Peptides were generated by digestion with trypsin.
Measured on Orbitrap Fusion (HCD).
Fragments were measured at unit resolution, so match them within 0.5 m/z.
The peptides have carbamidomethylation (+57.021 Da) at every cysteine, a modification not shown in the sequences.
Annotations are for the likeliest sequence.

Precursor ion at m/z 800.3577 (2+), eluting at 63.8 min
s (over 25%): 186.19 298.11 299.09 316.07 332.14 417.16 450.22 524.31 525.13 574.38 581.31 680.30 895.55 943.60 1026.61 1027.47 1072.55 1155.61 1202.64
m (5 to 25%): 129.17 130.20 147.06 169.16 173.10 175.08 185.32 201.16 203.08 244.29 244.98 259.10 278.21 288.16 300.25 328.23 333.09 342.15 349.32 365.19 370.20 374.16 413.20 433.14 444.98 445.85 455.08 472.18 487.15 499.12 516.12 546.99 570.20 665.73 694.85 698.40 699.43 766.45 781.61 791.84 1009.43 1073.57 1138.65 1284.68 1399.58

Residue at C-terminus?
It is lysine (K).

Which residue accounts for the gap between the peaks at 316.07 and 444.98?
Measured gap 128.91 versus residue mass 129.04: a match to glutamate (E).

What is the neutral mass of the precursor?
Applying (m/z − 1.00728) × 2 yields 1598.701 Da.

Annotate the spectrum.
147.06 (y1 +K), 278.21 (y2 +M), 349.32 (y3 +A), 450.22 (y4 +T), 581.31 (y5 +M), 680.30 (y6 +V), 781.61 (y7 +T), 895.55 (y8 +N), 1026.61 (y9 +M), 1155.61 (y10 +E), 1284.68 (y11 +E), 1399.58 (y12 +D), 201.16 (b2 +IS), 316.07 (b3 +D), 444.98 (b4 +E), 574.38 (b5 +E), 129.17 (y1-H2O), 130.20 (y1-NH3), 433.14 (y4-NH3), 1009.43 (y9-NH3), 298.11 (b3-H2O), 173.10 (a2), 288.16 (a3), 417.16 (a4), 1027.47 (y9 13C)

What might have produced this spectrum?
  ISDEEMNTVMTAMK, near certain, 99%